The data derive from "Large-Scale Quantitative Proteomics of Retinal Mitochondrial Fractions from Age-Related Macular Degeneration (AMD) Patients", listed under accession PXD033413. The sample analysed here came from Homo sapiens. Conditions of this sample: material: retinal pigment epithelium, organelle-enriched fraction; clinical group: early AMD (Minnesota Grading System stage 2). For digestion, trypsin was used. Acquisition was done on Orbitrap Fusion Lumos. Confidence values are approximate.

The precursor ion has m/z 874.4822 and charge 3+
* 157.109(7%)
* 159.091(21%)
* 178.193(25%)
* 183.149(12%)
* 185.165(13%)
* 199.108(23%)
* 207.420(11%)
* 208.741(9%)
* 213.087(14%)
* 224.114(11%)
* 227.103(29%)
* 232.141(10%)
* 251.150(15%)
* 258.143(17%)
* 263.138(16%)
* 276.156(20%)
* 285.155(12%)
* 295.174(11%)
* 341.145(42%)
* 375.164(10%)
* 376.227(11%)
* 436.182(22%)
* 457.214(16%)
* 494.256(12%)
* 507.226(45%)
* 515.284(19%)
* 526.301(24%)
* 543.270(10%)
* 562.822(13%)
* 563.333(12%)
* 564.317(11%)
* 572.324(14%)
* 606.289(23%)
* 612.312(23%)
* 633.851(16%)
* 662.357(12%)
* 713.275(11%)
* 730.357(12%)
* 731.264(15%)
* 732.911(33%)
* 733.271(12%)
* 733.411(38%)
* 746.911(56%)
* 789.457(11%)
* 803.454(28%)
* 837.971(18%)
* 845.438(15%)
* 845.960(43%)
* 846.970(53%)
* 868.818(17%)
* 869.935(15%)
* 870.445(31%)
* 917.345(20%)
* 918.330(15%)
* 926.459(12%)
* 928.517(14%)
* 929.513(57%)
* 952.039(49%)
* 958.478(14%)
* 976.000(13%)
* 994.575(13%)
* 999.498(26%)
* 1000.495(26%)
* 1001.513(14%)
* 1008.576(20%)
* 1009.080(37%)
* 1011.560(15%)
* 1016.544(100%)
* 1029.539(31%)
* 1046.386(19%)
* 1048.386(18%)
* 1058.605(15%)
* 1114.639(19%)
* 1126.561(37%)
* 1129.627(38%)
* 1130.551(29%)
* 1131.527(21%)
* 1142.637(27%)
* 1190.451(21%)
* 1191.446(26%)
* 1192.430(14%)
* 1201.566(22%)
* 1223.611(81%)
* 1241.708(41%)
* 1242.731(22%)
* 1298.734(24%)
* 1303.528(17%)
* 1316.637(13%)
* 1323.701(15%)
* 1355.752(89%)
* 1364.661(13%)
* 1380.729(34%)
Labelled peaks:
276.16	y2 +EK
436.18	y3 +C(+57.02)
507.23	y4 +A
606.29	y5 +V
929.51	y8 +PLL
1016.54	y9 +S
1129.63	y10 +I
633.85	y11++ +H
1323.70	y12 +G
662.36	y12++
1380.73	y13 +G
928.52	b8
515.28	b9++ +T
1142.64	b10 +L
1241.71	b11 +V
1298.73	b12 +G
1355.75	b13 +G
746.91	b14++ +H
803.45	b15++ +I
846.97	b16++ +S
952.04	b18++ +PL
1008.58	b19++ +L
258.14	y2-H2O
1011.56	b9-H2O
562.82	b10-H2O++
837.97	b16-H2O++
868.82	prec-NH3+++
251.15	internal HI
1009.08	b19++ M+1
Top hit: AHGVRFIFTLVGGHISPLLVAC(+57.02)EK, probability 0.99
PTMs: carbamidomethylation on C22 | Elemental formula: C121H193N33O30S | Calculated monoisotopic mass: 2620.4312 Da | Precursor mass error: -2.4 ppm | Cleavages seen: 14 of 23 | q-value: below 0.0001 | Taxon: Homo sapiens | Precursor neutral mass: 2620.425 Da
Probable second peptide in the scan: KPDC(+57.02)DDWESGLNAMEC(+57.02)ALHLEK/3 at m/z 873.38, with y4 526.30, b6 731.26, y7 870.45, b7 917.35, y8 999.50, b8 1046.39, y10 1201.57, b11 1303.53